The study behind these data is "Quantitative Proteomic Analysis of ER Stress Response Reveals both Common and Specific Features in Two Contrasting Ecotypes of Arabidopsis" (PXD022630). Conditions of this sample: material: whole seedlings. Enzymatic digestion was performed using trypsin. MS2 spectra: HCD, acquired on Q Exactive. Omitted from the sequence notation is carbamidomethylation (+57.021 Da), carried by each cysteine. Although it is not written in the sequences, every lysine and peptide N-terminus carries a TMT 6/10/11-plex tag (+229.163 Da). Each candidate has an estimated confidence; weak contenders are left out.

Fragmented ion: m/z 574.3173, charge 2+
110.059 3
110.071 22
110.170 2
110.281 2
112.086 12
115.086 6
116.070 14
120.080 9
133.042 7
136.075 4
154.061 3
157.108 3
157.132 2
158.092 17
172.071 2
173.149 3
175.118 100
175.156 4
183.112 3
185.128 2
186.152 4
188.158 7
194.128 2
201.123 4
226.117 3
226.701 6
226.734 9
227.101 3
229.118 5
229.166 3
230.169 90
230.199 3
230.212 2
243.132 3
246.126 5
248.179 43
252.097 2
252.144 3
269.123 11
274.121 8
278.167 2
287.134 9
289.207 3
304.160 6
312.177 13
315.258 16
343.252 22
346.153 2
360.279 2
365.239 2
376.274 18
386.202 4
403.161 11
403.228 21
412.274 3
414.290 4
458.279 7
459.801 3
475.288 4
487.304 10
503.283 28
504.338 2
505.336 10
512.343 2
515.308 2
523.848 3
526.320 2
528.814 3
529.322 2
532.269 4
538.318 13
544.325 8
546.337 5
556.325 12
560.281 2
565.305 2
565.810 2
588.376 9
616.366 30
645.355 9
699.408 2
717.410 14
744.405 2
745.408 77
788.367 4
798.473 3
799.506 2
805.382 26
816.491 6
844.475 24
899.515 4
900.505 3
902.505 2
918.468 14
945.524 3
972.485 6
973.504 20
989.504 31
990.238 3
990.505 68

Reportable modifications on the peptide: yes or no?
None to report.

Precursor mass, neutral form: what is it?
The expression (m/z − 1.00728) × 2 evaluates to 1146.620 Da.

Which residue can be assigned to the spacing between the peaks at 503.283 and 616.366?
The separation is 113.083, consistent with leucine or isoleucine (L/I) at residue mass 113.084.

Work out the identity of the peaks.
175.118 y1 | 304.160 y2 | 403.228 y3 | 532.269 y4 | 645.355 y5 | 805.382 y6 | 343.252 b1 | 503.283 b2 | 616.366 b3 | 745.408 b4 | 844.475 b5 | 157.108 y1-H2O | 158.092 y1-NH3 | 287.134 y2-NH3 | 386.202 y3-NH3 | 315.258 a1 | 475.288 a2 | 588.376 a3 | 717.410 a4 | 816.491 a5 | 565.810 precursor-NH3++ | 201.123 internal EV-CO | 229.118 internal EV | 243.132 internal LE | 246.126 internal CL-CO | 274.121 internal CL | 403.161 internal CLE | 112.086 immonium R-NH3 | 133.042 immonium C(cam) | 230.169 tag ion

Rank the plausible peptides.
1. LCLEVER [0.99]

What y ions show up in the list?
y1, y2, y3, y4, y5 and y6.